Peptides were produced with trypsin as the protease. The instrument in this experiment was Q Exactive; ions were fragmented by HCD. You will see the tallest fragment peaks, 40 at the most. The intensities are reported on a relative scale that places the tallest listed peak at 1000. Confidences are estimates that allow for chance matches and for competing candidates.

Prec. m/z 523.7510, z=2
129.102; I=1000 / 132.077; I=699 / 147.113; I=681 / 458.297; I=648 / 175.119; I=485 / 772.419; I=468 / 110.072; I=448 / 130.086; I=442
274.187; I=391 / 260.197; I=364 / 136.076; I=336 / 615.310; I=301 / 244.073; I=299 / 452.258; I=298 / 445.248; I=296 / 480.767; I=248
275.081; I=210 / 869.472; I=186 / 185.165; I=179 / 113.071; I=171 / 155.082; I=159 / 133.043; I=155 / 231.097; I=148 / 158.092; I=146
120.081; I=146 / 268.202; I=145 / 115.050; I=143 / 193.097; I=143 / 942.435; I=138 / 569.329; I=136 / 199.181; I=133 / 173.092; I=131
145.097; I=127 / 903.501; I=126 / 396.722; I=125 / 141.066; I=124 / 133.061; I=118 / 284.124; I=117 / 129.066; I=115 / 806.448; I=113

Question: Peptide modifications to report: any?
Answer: Yes. On the peptide: carbamidomethylation on C2.

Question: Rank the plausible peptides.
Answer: NC(cam)GQEPTLK - secure

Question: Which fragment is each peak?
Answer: 129.102 y1-H2O; 147.113 y1; 458.297 y4; 772.419 y7; 130.086 y1-NH3; 260.197 y2; 275.081 b2; 133.043 imm C(cam); 569.329 y5-H2O

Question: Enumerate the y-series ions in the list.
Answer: y1, y2, y4 and y7.

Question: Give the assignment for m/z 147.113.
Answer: Identity of m/z 147.113: y1 - the last residue (K), charge 1+.

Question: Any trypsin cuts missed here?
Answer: There are none.